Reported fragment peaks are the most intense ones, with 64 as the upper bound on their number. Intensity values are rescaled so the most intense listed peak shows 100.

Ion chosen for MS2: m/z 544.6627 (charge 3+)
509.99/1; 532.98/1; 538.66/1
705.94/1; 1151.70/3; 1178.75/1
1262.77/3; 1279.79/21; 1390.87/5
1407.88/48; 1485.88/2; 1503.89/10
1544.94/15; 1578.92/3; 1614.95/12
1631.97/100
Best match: SHKTFRIKRFLAK - 90%
Mods: none
Molecular formula: C76H126N24O16
Error: -7.4 ppm
Matched intensity: 86%
Bond coverage: 5 of 12
From protein: Large ribosomal subunit protein eL39 (RPL39, P62891)
Organism: Homo sapiens
Matched peaks: parent (1631.97), y11 (1407.88), y10 (1279.79), y12 (1544.94), y11-NH3 (1390.87), y10-NH3 (1262.77), b12 (1485.88), parent-H2O+++ (538.66), y9 (1178.75)

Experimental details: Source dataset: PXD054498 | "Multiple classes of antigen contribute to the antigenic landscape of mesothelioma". Sample species: Homo sapiens. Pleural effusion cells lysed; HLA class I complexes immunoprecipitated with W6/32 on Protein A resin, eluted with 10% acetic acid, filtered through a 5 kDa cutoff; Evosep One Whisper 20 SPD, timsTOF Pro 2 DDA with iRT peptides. The peptides went into the measurement without being digested by a protease. Data were collected on Bruker Daltonics timsTOF series.